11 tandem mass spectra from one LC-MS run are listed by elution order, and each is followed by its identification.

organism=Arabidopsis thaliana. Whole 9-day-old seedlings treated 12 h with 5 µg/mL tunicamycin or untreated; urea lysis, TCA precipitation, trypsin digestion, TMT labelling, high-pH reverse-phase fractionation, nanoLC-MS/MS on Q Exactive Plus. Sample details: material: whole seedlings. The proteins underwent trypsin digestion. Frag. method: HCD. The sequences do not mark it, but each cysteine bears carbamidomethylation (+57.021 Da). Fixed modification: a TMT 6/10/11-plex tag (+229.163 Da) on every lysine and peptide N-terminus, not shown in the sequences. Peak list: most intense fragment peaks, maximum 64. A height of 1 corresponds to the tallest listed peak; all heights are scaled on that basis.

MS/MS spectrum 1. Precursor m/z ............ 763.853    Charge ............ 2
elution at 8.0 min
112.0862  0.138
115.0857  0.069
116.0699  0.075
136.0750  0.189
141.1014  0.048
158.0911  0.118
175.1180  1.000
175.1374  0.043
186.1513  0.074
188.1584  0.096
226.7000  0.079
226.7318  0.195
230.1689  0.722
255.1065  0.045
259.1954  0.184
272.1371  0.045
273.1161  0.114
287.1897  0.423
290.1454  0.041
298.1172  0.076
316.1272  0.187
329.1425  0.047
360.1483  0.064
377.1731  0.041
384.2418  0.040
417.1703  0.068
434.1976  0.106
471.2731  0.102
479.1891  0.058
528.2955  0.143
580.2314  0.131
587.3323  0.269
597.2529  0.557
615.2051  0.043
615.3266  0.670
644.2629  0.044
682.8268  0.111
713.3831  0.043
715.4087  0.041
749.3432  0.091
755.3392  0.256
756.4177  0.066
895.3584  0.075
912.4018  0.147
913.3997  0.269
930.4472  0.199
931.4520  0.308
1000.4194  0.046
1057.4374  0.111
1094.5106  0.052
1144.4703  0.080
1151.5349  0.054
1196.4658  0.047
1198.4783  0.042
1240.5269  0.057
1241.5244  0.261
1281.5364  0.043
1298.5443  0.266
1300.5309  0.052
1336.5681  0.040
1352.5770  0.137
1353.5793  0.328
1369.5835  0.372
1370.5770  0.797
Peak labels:
y1 +R 175.1180
y2 +D 290.1454
y3 +S 377.1731
y4 +G 434.1976
y5 +Y 597.2529
y11 1240.5269
b1 +G 287.1897
b2 +P 384.2418
b3 +S 471.2731
b4 +G 528.2955
b5 +S 615.3266
b7 +PW(diox) 930.4472
b11 1352.5770
y1-NH3 158.0911
y2-H2O 272.1371
y2-NH3 273.1161
y3-NH3 360.1483
y4-NH3 417.1703
y5-NH3 580.2314
y7-NH3 895.3584
a1 259.1954
a5 587.3323
precursor-NH3^2 755.3392
internal PW(diox) 316.1272
internal PSGS 329.1425
internal PW(diox)Y 479.1891
internal PSGSPW(diox) 644.2629
immonium R-NH3 112.0862
immonium Y 136.0750
tag ion 230.1689
Leading candidate: GPSGSPW(diox)YGSDR, probability 90%
Formula: C63[13C]4H96N17[15N]O23
Monoisotopic mass: 1525.7000 Da
Residues the ladder does not order: P6-W7

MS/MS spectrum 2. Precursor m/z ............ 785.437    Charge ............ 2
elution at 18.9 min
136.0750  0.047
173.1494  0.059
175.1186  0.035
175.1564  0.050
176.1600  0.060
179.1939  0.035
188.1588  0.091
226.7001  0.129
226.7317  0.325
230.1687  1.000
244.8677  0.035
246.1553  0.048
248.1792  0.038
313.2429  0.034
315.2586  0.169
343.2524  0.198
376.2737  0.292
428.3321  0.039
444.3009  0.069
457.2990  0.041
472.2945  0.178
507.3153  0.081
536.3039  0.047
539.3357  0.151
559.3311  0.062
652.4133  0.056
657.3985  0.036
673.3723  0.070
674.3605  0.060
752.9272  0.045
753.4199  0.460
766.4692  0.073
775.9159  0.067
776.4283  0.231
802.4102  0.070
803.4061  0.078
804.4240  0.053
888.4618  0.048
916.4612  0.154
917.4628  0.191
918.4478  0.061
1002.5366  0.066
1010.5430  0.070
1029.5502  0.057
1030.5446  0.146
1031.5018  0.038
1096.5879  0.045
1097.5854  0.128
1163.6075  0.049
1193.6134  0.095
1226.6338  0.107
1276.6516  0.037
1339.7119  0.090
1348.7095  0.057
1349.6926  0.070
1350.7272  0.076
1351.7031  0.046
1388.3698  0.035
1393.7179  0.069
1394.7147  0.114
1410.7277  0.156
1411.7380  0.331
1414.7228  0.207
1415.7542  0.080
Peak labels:
y1 +K 376.2737
y2 +Y 539.3357
y3 +L 652.4133
y4 +N 766.4692
y7 +SNE 1096.5879
b1 +L 343.2524
b2 +E 472.2945
b3 +S 559.3311
b4 +N 673.3723
b5 +E 802.4102
b6 +N 916.4612
b7 +L 1029.5502
a1 315.2586
a2 444.3009
a6 888.4618
precursor-NH3^2 775.9159
immonium Y 136.0750
tag ion 230.1687
precursor-NH3^2 M+1 776.4283
b5 M+1 803.4061
b6 M+1 917.4628
b7 M+1 1030.5446
y7 M+1 1097.5854
Leading candidate: LESNENLYK isolated at M+2, probability 90%; LESN(deam)ENLYK isolated at M+1, probability 10%
Formula: C64[13C]8H116N14[15N]2O22
Monoisotopic mass: 1566.8659 Da
Residues the ladder does not order: none

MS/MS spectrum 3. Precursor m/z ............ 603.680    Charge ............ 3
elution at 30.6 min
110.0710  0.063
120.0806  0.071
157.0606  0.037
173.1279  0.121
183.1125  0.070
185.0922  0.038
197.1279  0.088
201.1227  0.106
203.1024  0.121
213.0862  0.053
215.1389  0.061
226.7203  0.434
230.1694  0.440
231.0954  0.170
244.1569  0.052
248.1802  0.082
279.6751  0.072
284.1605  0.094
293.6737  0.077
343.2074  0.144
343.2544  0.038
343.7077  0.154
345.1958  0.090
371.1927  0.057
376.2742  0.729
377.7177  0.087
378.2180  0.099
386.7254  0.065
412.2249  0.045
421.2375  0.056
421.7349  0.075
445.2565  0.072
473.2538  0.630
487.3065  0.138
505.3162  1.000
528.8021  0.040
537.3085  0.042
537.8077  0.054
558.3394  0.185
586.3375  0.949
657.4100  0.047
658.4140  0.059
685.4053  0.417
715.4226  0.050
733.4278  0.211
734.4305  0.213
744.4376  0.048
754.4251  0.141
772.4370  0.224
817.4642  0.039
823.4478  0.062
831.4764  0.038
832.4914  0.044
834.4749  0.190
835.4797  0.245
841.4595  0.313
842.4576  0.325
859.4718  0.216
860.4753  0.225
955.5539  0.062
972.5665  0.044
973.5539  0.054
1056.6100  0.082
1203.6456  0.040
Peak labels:
y1 +K 376.2742
y2 +E 505.3162
y4 +EV 733.4278
y5 +T 834.4749
b1 +D 345.1958
b2 +Q 473.2538
b3 +I 586.3375
b4 +V 685.4053
b5 +S 772.4370
b6 +S 859.4718
y2-H2O 487.3065
y2-H2O^2 244.1569
y4-H2O 715.4226
b5-H2O 754.4251
b6-H2O 841.4595
a2 445.2565
a3 558.3394
a4 657.4100
a5 744.4376
a6 831.4764
internal SL-CO 173.1279
internal SL-H2O 183.1125
internal LT-H2O 197.1279
internal SL 201.1227
internal TE-CO 203.1024
internal TE-H2O 213.0862
internal LT 215.1389
internal TE 231.0954
tag ion 230.1694
a4 M+1 658.4140
y4 M+1 734.4305
a6 M+1 832.4914
y5 M+1 835.4797
b6-H2O M+1 842.4576
b6 M+1 860.4753
Leading candidate: DQIVSSLTEVEK isolated at M+3, probability 99%
Formula: C73[13C]8H138N16[15N]2O27
Monoisotopic mass: 1805.0188 Da
Residues the ladder does not order: E9-V10

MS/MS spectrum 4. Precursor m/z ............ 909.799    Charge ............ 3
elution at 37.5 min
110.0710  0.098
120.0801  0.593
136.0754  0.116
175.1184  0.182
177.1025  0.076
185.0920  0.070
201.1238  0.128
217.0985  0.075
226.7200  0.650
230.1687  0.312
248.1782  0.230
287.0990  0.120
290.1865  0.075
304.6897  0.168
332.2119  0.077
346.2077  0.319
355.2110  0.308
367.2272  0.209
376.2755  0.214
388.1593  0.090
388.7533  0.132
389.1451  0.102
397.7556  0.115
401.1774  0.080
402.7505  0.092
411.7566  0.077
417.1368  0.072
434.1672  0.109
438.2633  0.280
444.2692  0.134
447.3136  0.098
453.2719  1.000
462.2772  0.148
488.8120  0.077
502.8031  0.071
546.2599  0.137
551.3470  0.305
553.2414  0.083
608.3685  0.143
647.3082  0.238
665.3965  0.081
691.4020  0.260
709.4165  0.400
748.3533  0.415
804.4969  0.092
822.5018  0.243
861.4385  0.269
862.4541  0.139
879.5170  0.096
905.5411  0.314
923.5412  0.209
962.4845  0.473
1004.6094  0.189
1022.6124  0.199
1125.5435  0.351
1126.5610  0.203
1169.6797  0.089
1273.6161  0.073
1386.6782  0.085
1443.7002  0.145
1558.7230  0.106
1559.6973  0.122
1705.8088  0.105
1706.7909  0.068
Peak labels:
y1 +R 175.1184
y5 546.2599
y6 +T 647.3082
y7 +T 748.3533
y8 +L 861.4385
y9 +T 962.4845
y10 +Y 1125.5435
y14 1558.7230
b1 +H 367.2272
b2 +A 438.2633
b3 +L 551.3470
b4 +G 608.3685
b4^2 304.6897
b5 +T 709.4165
b5^2 355.2110
b6 +I 822.5018
b6^2 411.7566
b7 +T 923.5412
b7^2 462.2772
b8 +V 1022.6124
b9 +F 1169.6797
y3-NH3 401.1774
b5-H2O 691.4020
b5-H2O^2 346.2077
b6-H2O 804.4969
b6-H2O^2 402.7505
b7-H2O 905.5411
b7-H2O^2 453.2719
b8-H2O 1004.6094
b8-H2O^2 502.8031
internal TV 201.1238
internal N(deam)GN 287.0990
internal FN(deam)GN 434.1672
immonium H 110.0710
immonium F 120.0801
immonium Y 136.0754
tag ion 230.1687
y8 M+1 862.4541
y10 M+1 1126.5610
Leading candidate: HALGTITVFN(deam)GNFYTLTTGANER, probability 90%
Formula: C119[13C]4H188N31[15N]O38
Monoisotopic mass: 2726.3867 Da
Residues the ladder does not order: N10-F13, G19-E22

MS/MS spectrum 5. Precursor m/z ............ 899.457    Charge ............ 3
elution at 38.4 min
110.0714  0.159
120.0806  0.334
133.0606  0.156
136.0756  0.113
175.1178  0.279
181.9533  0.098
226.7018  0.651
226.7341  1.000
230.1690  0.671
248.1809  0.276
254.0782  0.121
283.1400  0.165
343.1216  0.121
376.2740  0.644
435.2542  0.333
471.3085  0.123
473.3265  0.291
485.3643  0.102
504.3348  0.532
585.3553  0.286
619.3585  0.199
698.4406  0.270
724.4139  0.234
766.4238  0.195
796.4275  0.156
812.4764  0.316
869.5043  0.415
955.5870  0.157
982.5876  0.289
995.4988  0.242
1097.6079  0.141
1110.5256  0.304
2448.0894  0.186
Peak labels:
y1 +K 376.2740
y3 +GA 504.3348
y4 +D 619.3585
y5 +F 766.4238
y8 +GGD 995.4988
y9 +D 1110.5256
b3 +GLA 471.3085
b5 +GG 585.3553
b6 +L 698.4406
b7 +N 812.4764
b8 +G 869.5043
b9 +L 982.5876
b10 +N(deam) 1097.6079
immonium F 120.0806
tag ion 230.1690
Leading candidate: GLAGGLNGLN(deam)SSAMIDGGDFDGAK, probability 85%; GLAGGLNGLNSSAMIDGGDFDGAK isolated at M+1, probability 5%
Formula: C109[13C]8H188N28[15N]2O40S
Monoisotopic mass: 2695.3529 Da
Residues the ladder does not order: G1-A3, S11-I15, G17-D19, G22-A23

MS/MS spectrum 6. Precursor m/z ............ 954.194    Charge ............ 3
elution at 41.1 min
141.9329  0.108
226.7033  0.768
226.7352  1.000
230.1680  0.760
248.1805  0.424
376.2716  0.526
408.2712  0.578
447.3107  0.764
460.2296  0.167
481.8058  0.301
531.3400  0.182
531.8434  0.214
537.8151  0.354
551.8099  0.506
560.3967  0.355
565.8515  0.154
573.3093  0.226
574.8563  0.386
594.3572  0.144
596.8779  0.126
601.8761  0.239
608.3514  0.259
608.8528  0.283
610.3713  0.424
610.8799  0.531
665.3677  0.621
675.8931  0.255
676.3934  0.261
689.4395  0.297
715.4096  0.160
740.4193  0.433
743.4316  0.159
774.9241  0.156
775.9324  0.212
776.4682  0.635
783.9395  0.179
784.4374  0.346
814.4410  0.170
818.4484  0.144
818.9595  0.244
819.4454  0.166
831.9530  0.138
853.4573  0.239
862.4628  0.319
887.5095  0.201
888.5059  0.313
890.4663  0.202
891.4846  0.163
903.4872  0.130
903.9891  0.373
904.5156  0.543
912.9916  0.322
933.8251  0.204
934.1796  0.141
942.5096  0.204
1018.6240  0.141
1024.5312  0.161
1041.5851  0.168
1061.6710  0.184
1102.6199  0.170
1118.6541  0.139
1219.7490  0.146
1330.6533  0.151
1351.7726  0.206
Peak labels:
y1 +K 376.2716
y2 +A 447.3107
y3 +I 560.3967
y4 +E 689.4395
y5 +S 776.4682
y6 +Q 904.5156
y8 +TI 1118.6541
b3^2 +LKD 408.2712
b4^2 +F 481.8058
b5 +V 1061.6710
b5^2 531.3400
b6^2 +S 574.8563
b7 +A 1219.7490
b7^2 610.3713
b8^2 +M 675.8931
b9^2 +E 740.4193
b10^2 +S 783.9395
y6-NH3 887.5095
b6-H2O^2 565.8515
b10-H2O^2 774.9241
b11-H2O^2 818.4484
b12-NH3^2 862.4628
tag ion 230.1680
b5^2 M+1 531.8434
b7^2 M+1 610.8799
b8^2 M+1 676.3934
b10^2 M+1 784.4374
b11-H2O^2 M+1 818.9595
y6-NH3 M+1 888.5059
Leading candidate: LKDFVSAMESSSTIQSEIAK isolated at M+2, probability 99%
Formula: C117[13C]12H215N26[15N]3O40S
Monoisotopic mass: 2857.5715 Da
Residues the ladder does not order: L1-D3, T13-I14

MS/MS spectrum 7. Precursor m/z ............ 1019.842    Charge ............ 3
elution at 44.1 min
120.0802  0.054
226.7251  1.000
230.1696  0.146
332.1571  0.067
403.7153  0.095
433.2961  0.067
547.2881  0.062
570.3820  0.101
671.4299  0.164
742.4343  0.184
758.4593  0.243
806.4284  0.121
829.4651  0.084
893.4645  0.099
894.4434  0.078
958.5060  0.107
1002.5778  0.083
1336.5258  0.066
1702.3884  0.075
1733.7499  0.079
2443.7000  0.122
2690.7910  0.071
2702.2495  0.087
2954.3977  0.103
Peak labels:
y2 +GK 433.2961
y5 +PEM(ox) 806.4284
y5^2 403.7153
y6 +S 893.4645
b4 570.3820
b5 +T 671.4299
b6 +S 758.4593
b8 +PF 1002.5778
y5-CH4SO 742.4343
y6-CH4SO 829.4651
y7-CH4SO 958.5060
internal SPF 332.1571
immonium F 120.0802
tag ion 230.1696
Leading candidate: GLGLTSPFSGEEGLTEMVESPEM(ox)GK isolated at M+1, probability 90%
Formula: C126[13C]8H216N28[15N]2O46S2
Monoisotopic mass: 3055.5136 Da
Residues the ladder does not order: G1-L4, P7-F8, S9-E19, P21-M23, G24-K25

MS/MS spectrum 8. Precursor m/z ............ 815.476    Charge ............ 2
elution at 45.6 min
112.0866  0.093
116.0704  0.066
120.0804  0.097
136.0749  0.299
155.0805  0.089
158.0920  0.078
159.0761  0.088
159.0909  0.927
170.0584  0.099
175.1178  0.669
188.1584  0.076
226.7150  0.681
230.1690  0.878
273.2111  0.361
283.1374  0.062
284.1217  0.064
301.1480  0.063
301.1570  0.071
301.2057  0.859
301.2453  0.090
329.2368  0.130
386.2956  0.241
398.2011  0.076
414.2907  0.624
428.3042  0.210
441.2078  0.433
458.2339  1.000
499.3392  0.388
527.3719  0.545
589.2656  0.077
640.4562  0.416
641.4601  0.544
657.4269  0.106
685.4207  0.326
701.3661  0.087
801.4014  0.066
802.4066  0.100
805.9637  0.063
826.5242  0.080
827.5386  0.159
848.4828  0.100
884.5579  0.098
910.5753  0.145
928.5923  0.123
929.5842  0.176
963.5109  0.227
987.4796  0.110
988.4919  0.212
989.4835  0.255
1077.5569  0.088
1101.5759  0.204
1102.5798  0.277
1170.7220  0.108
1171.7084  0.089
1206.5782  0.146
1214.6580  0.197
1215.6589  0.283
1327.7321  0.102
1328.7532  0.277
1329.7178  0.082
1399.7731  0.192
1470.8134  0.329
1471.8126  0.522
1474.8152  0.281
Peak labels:
y1 +R 175.1178
y4 +PGE 458.2339
y7 +TLE 801.4014
y8 +W 987.4796
b1 +A 301.2057
b2 +I 414.2907
b3 +L 527.3719
b4 +L 640.4562
b5 +W 826.5242
y1-NH3 158.0920
y4-NH3 441.2078
a1 273.2111
a2 386.2956
internal PG 155.0805
internal EPG 284.1217
immonium R-NH3 112.0866
immonium W 159.0909
tag ion 230.1690
b4 M+1 641.4601
y7 M+1 802.4066
b5 M+1 827.5386
y8 M+1 988.4919
y8 M+2 989.4835
Leading candidate: AILLWTLEPGER isolated at M+3, probability 99%
Formula: C73[13C]4H124N17[15N]O20
Monoisotopic mass: 1625.9344 Da
Residues the ladder does not order: T6-E8, P9-E11

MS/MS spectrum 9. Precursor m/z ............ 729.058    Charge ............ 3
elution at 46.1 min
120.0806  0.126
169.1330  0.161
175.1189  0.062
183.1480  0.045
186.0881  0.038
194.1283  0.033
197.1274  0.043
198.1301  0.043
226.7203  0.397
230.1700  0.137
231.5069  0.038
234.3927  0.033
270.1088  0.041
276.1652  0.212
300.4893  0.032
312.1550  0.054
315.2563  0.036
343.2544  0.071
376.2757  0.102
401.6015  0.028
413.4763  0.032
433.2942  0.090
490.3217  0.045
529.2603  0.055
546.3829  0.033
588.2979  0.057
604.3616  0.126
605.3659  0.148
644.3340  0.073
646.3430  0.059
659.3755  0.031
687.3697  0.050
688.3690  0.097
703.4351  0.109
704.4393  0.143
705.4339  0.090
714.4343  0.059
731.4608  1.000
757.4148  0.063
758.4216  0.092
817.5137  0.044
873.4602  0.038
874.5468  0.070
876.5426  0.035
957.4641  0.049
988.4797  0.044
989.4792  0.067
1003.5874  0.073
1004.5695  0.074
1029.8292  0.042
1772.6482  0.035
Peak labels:
y1 +R 175.1189
y2 +T 276.1652
y6 644.3340
y7 +L 757.4148
b1 +I 343.2544
b2 +F 490.3217
b3 +N(deam) 605.3659
b4 +V 704.4393
b5 +L 817.5137
b6 +G 874.5468
b7 +E 1003.5874
b4-NH3 687.3697
a1 315.2563
internal PVD 312.1550
immonium F 120.0806
tag ion 230.1700
b4 M+1 705.4339
Leading candidate: IFN(deam)VLGEPVDNLGPVDTR, probability 90%
Formula: C95[13C]4H158N23[15N]O31
Monoisotopic mass: 2184.1629 Da
Residues the ladder does not order: P8-N11, G13-D16

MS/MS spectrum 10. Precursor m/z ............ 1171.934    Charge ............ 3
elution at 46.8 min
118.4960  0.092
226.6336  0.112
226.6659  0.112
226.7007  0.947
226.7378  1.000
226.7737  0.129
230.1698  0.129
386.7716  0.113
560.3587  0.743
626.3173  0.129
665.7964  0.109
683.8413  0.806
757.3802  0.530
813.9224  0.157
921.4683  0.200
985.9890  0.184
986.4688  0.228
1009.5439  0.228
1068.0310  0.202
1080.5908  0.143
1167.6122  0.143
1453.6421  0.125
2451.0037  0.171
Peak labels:
y3 +PSK 560.3587
y7 1009.5439
y8 +A 1080.5908
y9 +S 1167.6122
b7^2 683.8413
b8^2 +F 757.3802
b9^2 +I 813.9224
b12^2 +SGA 921.4683
b13^2 +E 985.9890
tag ion 230.1698
Leading candidate: KQNCFDDFISGAEYLVSAGYTQPSK isolated at M+1, probability 90%
Formula: C149[13C]12H245N34[15N]3O48S
Monoisotopic mass: 3511.7902 Da
Residues the ladder does not order: K1-D7, S10-A12, Y14-V16, G19-Q22, P23-K25

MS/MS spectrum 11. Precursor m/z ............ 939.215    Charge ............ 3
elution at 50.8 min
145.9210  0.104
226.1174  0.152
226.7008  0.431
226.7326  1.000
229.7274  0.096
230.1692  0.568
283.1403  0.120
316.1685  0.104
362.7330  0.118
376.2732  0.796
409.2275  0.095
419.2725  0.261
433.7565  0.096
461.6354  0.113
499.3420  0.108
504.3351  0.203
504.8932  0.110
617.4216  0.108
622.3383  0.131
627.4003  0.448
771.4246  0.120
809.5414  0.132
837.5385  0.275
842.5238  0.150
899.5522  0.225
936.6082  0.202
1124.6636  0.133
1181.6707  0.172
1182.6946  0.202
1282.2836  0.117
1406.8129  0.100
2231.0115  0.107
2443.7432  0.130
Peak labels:
y1 +K 376.2732
y2 +Q 504.3351
y3 +L 617.4216
y5 +PQ 842.5238
y6 +G 899.5522
y8 +PQ 1124.6636
y9 +G 1181.6707
b3 +LGV 499.3420
b4 +Q 627.4003
b6 +PL 837.5385
b7 +V 936.6082
a6 809.5414
internal GPQ 283.1403
tag ion 230.1692
Leading candidate: LGVQPLVVELDQLGPQGPQLQK isolated at M+1, probability 90%; LGVQPLVVELDQ(deam)LGPQGPQLQK, probability 5%
Formula: C122[13C]8H218N30[15N]2O36
Monoisotopic mass: 2813.6421 Da
Residues the ladder does not order: L1-V3, P5-L6, V8-L13, P15-Q16, P18-Q19